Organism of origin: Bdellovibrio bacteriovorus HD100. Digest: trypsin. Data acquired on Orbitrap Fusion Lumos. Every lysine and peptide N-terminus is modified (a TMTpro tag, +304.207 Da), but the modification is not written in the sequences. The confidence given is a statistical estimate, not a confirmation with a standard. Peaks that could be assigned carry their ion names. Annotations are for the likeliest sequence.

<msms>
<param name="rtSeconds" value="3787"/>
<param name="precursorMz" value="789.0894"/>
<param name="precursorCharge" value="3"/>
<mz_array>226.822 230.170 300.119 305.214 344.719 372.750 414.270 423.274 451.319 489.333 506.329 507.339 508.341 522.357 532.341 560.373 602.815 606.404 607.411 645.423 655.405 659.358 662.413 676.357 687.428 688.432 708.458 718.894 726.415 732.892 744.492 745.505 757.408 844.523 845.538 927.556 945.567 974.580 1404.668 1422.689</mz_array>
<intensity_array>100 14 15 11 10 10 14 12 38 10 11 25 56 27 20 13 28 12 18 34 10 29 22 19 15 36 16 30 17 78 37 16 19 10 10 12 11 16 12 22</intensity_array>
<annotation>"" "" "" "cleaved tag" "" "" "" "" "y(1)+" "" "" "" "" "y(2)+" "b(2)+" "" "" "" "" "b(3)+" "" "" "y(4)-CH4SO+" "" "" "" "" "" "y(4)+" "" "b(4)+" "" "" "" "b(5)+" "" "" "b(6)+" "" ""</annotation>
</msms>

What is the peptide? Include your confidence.
* VQIVTESAYDTQGM(+15.99)AK - confident